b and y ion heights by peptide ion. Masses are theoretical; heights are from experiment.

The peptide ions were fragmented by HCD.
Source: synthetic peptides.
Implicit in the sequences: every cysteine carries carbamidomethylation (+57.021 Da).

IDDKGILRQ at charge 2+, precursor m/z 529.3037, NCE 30
147.076 (110) = y1
229.118 (120) = b2
303.178 (90) = y2
344.145 (90) = b3
357.735 (280) = y6++
415.248 (960) = y7++
416.262 (210) = y3
456.269 (170) = b8++
472.240 (50) = b4
472.762 (640) = y8++
586.367 (1000) = y5
642.346 (50) = b6
714.462 (170) = y6
755.430 (20) = b7
829.489 (220) = y7
911.531 (30) = b8
944.516 (180) = y8

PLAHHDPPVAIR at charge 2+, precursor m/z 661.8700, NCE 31
175.119 (70) = y1
211.144 (40) = b2
282.181 (40) = b3
359.240 (20) = y3
419.240 (120) = b4
452.754 (80) = y8++
518.272 (10) = b10++
521.283 (130) = y9++
555.361 (10) = y5
556.299 (60) = b5
556.802 (80) = y10++
613.344 (30) = y11++
652.414 (1000) = y6
671.326 (300) = b6
767.441 (110) = y7
904.500 (120) = y8
964.500 (10) = b9
1035.537 (10) = b10
1041.559 (20) = y9
1112.596 (20) = y10
1148.621 (10) = b11

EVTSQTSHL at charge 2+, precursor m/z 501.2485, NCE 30
132.102 (20) = y1
229.118 (230) = b2
269.161 (310) = y2
293.153 (40) = y5++
330.166 (30) = b3
336.669 (70) = y6++
356.193 (220) = y3
387.193 (160) = y7++
457.241 (490) = y4
585.299 (300) = y5
672.331 (650) = y6
773.379 (1000) = y7
872.447 (20) = y8

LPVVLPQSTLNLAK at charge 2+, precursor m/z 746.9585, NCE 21
147.113 (20) = y1
211.144 (80) = b2
218.150 (30) = y2
310.213 (150) = b3
331.234 (10) = y3
409.281 (400) = b4
445.277 (20) = y4
486.280 (50) = y9++
522.365 (580) = b5
542.822 (30) = y10++
641.890 (30) = y12++
690.417 (270) = y13++
874.499 (20) = y8
971.552 (1000) = y9
1084.636 (240) = y10
1183.704 (160) = y11
1275.767 (20) = b12
1282.773 (60) = y12
1346.804 (20) = b13